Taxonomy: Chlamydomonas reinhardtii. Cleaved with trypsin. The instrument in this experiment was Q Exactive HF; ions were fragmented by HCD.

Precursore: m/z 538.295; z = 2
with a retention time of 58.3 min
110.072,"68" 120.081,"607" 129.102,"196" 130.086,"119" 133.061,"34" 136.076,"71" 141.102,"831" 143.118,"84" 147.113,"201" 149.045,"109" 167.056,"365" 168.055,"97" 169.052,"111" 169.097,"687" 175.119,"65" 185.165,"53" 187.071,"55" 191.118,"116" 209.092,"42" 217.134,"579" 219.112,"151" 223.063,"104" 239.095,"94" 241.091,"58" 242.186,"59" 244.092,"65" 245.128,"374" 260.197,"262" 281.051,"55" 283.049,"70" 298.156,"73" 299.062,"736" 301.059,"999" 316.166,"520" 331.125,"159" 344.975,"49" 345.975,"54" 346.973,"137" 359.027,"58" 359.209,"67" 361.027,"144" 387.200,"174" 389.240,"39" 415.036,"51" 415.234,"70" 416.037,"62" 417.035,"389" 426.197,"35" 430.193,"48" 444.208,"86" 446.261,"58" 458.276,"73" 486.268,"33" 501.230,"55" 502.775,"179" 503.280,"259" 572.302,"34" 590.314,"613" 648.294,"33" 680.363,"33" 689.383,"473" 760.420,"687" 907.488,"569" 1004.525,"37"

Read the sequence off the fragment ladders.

The precursor ion at m/z 538.295 carries charge 2+, so its neutral mass is 1074.575 Da.

The y series goes from the C-terminus, and its starting value is water plus a proton (19.018):
y1 147.113: +128.095 = K
y2 260.197: +113.084 = L/I
y3 389.240: +129.043 = E
y4 446.261: +57.021 = G
y5 503.280: +57.019 = G
y6 590.314: +87.034 = S
y7 689.383: +99.069 = V
y8 760.420: +71.037 = A
y9 907.488: +147.068 = F
Gap from the last y ion to MH+: 168.09 = a gap that could be A + P

b series, read from the N-terminus, beginning at a proton (1.007):
b2 169.097: +168.090 = a gap that could be A + P
b3 316.166: +147.069 = F
b4 387.200: +71.034 = A
b5 486.268: +99.068 = V

Together the steps give [gap 168.090]FAVSGGELK, with each open stretch written as its mass. L = Leu or Ile.

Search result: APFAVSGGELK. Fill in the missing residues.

Gap 168.090 -> AP (168.090)
Its calculated mass is 1074.571 Da, and the precursor gives 1074.575.

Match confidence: confident, 99%
Identified fragments: 120.08 [F immonium], 129.10 [y1-H2O], 130.09 [y1-NH3], 141.10 [a2], 147.11 [y1], 169.10 [b2], 187.07 [int(GE)], 191.12 [int(FA-CO)], 217.13 [int(PF-CO)], 219.11 [int(FA)], 242.19 [y2-H2O], 244.09 [int(GGE)], 245.13 [int(PF)], 260.20 [y2], 298.16 [b3-H2O], 316.17 [b3], 331.13 [int(SGGE)], 359.21 [a4], 387.20 [b4], 389.24 [y3], 415.23 [int(PFAV)], 446.26 [y4], 458.28 [a5], 486.27 [b5], 502.78 [y10 2+], 503.28 [y5], 572.30 [y6-H2O], 590.31 [y6], 689.38 [y7], 760.42 [y8], 907.49 [y9]